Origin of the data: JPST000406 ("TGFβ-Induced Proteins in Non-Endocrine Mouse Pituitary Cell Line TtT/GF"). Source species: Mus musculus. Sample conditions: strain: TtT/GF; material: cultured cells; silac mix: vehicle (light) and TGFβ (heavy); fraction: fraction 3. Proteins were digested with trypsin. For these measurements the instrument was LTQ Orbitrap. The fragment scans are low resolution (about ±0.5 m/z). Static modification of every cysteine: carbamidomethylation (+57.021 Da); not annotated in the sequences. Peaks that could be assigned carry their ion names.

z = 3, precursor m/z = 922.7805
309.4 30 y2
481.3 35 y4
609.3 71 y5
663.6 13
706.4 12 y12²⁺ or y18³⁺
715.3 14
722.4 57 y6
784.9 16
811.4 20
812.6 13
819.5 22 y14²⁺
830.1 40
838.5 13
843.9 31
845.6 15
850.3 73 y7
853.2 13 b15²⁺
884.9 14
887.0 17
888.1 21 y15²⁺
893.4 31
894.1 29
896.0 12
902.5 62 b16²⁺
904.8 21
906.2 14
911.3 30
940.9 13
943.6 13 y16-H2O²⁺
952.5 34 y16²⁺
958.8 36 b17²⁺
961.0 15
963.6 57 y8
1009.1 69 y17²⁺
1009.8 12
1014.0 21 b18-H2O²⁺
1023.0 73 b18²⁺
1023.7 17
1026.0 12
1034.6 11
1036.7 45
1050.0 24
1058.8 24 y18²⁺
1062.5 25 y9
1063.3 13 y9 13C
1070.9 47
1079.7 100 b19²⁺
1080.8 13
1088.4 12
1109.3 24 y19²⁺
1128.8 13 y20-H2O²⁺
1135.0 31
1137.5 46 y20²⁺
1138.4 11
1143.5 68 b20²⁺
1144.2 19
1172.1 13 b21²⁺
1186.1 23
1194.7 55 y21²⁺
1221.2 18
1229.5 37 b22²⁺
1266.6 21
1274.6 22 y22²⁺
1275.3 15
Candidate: FACNGTVIEHPEYGEVIQLQGDQR[Label:13C(6)]
Reliability: 0.99
Mods: a heavy SILAC label on R24
Elemental formula: C113[13C]6H182N34O40S
Precursor error: +0.8 ppm
Cleavages seen: 17 of 23
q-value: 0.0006